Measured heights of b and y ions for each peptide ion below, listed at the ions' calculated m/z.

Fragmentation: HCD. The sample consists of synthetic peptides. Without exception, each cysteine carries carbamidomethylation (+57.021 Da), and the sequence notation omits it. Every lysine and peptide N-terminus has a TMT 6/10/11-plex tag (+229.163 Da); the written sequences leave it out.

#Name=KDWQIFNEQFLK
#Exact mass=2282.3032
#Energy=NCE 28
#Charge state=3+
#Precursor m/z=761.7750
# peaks
[351.731, 90] "b2++";[376.276, 53] "y1";[382.747, 2] "y4++"
[444.771, 9] "b3++";[447.268, 3] "y5++";[489.360, 50] "y2"
[504.290, 3] "y6++";[508.800, 46] "b4++";[565.342, 73] "b5++"
[577.824, 4] "y7++";[587.428, 2] "b1";[634.366, 3] "y8++"
[636.428, 53] "y3";[638.876, 75] "b6++";[695.898, 61] "b7++"
[698.395, 2] "y9++";[702.455, 5] "b2";[760.419, 100] "b8++"
[764.487, 41] "y4";[824.448, 77] "b9++";[893.529, 17] "y5"
[897.983, 43] "b10++";[954.525, 21] "b11++";[1007.572, 20] "y6"
[1016.593, 3] "b4";[1129.677, 3] "b5";[1154.641, 14] "y7"
[1267.725, 4] "y8";[1276.745, 3] "b6";[1581.863, 5] "y10"

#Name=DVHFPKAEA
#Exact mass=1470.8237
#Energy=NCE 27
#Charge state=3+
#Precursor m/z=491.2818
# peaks
[290.135, 1] "y3";[291.166, 100] "b3++";[345.197, 16] "b1"
[364.700, 52] "b4++";[372.726, 34] "y5++";[413.226, 2] "b5++"
[444.266, 16] "b2";[446.260, 29] "y6++";[514.790, 1] "y7++"
[564.324, 8] "y8++";[581.324, 44] "b3";[591.855, 2] "b6++"
[627.374, 2] "b7++";[647.393, 3] "y4";[728.393, 7] "b4"
[744.445, 46] "y5";[891.514, 4] "y6"

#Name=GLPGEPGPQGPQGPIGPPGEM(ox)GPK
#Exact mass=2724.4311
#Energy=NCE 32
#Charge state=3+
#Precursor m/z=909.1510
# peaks
[287.192, 6] "b1";[376.276, 18] "y1";[400.276, 41] "b2"
[473.328, 12] "y2";[480.755, 12] "y7++";[529.281, 71] "y8++"
[530.350, 15] "y3";[554.350, 6] "b4";[557.792, 32] "y9++"
[662.860, 15] "y11++";[677.385, 12] "y4";[683.393, 100] "b5"
[691.371, 15] "y12++";[780.445, 3] "b6";[803.927, 12] "y14++"
[806.428, 3] "y5";[832.437, 9] "y15++";[837.467, 24] "b7"
[863.449, 6] "y6";[934.520, 3] "b8";[960.502, 24] "y7"
[1022.030, 6] "y19++";[1057.555, 32] "y8";[1062.578, 26] "b9"
[1114.576, 26] "y9";[1119.600, 24] "b10";[1227.661, 3] "y10"
[1324.713, 9] "y11";[1344.711, 9] "b12";[1381.735, 6] "y12"
[1401.732, 6] "b13";[1611.869, 3] "b15"

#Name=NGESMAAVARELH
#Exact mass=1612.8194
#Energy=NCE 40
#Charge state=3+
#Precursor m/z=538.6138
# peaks
[156.077, 100] "y1";[269.161, 9] "y2";[344.213, 7] "b1"
[362.709, 3] "y6++";[401.235, 11] "b2";[530.277, 36] "b3"
[554.305, 3] "y4";[608.819, 9] "b10++";[617.309, 64] "b4"
[625.342, 17] "y5";[673.340, 10] "b11++";[724.410, 15] "y6"
[729.882, 2] "b12++";[748.350, 23] "b5";[795.447, 22] "y7"
[819.387, 13] "b6";[866.484, 14] "y8";[890.424, 8] "b7"